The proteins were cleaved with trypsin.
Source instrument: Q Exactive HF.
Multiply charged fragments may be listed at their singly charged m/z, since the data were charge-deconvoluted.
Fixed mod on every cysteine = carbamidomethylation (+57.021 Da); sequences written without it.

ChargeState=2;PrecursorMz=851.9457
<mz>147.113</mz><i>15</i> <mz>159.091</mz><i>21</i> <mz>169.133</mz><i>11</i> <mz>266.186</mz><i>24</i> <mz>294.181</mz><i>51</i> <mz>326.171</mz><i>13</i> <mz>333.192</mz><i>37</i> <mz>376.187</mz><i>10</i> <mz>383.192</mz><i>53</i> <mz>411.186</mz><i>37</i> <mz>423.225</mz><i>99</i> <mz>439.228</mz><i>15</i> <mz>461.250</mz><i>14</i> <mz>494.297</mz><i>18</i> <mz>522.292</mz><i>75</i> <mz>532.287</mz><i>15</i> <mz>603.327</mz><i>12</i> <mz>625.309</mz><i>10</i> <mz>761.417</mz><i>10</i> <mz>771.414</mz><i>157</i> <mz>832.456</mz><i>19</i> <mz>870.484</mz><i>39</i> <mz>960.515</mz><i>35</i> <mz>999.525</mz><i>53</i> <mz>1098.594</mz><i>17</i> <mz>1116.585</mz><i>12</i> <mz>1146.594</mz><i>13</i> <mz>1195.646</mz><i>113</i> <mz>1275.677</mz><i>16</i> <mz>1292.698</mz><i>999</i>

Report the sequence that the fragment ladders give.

The precursor, m/z 851.9457 with charge state 2+, has neutral mass 1701.877 Da.

y ladder, read from the C-terminal end, beginning with water plus a proton (19.018):
y1 147.113: +128.095 = K
y2 333.192: +186.079 = W
y3 461.250: +128.058 = Q
y4 532.287: +71.037 = A
y5 603.327: +71.040 = A
y7 771.414: +168.087 = perhaps A + P (order unknown)
y8 870.484: +99.070 = V
y9 999.525: +129.041 = E
y10 1098.594: +99.069 = V
y11 1195.646: +97.052 = P
y12 1292.698: +97.052 = P
Step from the last y ion to MH+: 410.19 = a stretch of undetermined residues

What the steps support is <410.19>PPVEV<168.087>AAQWK; they leave the rest open.

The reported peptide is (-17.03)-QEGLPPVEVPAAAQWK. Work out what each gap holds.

- (-17.03)-QEGL: calculated 410.180, observed 410.19
- PA: calculated 168.090, observed 168.087
The whole peptide comes to 1701.873 Da, against 1701.877 measured.

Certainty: firm
Assignments:
mz,ion
1292.698,y12
771.414,y7
1195.646,y11
423.225,PPVE internal
522.292,PPVEV internal
999.525,y9
383.192,a4
294.181,PPV internal
870.484,y8
411.186,b4
333.192,y2
159.091,imm. W
1098.594,y10
1275.677,y12-NH3
532.287,y4
439.228,PAAAQ internal
147.113,y1
461.250,y3
326.171,PVE internal
603.327,y5
625.309,PAAAQW internal